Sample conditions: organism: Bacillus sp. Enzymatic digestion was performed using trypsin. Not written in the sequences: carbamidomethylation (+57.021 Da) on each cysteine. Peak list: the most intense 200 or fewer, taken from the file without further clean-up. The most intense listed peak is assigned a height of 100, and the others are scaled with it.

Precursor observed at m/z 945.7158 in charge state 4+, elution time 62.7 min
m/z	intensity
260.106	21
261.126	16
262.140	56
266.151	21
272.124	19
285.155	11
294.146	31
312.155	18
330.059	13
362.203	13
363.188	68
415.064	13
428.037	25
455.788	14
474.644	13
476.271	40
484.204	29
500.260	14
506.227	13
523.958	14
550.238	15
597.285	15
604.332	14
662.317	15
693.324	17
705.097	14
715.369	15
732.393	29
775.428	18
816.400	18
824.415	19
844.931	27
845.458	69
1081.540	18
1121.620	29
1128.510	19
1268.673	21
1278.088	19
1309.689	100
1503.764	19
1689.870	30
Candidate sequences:
- ETVDGLNIKPDGTYVDCTLGGAGHSTYLLQQLSEK [0.90]
Mods: only the fixed ones
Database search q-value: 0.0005
Precursor neutral mass: 3778.834 Da
Stretches of unproven order: E1-L19, G20-A22, G23-H24, S25-T26, Y27-L28, S33-K35
Fragment ions: 272.124: VDG internal, 285.155: GLN internal, 312.155: b3-H2O, 363.188: y3, 476.271: y4, 484.204: b5-H2O, 597.285: b6-H2O, 604.332: y5, 662.317: b13-NH3++, 715.369: y6-NH3, 732.393: y6, 824.415: b8-H2O, 844.931: y16++, 845.458: y7, 1121.620: y9, 1309.689: y11, 1503.764: y13